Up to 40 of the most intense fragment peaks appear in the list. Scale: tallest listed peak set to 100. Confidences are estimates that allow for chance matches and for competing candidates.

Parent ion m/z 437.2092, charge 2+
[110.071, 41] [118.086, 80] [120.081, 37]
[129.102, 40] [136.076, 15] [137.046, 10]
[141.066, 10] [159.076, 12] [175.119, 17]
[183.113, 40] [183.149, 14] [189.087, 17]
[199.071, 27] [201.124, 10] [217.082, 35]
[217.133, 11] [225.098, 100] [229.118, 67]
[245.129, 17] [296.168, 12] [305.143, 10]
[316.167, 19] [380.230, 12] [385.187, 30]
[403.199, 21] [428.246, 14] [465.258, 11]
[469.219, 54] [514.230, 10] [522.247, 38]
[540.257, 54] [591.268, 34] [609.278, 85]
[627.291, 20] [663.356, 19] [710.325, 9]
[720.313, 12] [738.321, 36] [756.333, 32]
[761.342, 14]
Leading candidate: HSPFASEV (prob. 99%)
Elemental formula: C39H56N10O13
Calculated monoisotopic mass: 872.4028 Da
Error: +1.2 ppm
Intensity explained: 72%
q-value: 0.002
Observed mass: 872.404 Da
Order taken from the database: H1-S2, P3-F4
Ion assignments: 110.071 (Imm-H), 118.086 (y1), 120.081 (Imm-F), 141.066 (internal AS-H2O), 159.076 (internal AS), 189.087 (internal SE-CO), 199.071 (internal SE-H2O), 217.082 (internal SE), 217.133 (internal PF-CO), 225.098 (b2), 229.118 (y2-H2O), 245.129 (internal PF), 305.143 (b6-H2O++), 316.167 (internal PFA), 403.199 (internal SPFA), 469.219 (b4), 522.247 (b5-H2O), 540.257 (b5), 609.278 (b6-H2O), 627.291 (b6), 738.321 (b7-H2O), 756.333 (b7)

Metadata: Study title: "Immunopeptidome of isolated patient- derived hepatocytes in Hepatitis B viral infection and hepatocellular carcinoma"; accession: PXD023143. The sample material stems from Homo sapiens. Conditions of this sample: extract: HLA-I bound peptides (immunoprecipitation). Keep in mind that nobody digested this sample with a protease before measuring it. Spectra from Orbitrap Fusion Lumos, fragmentation method HCD.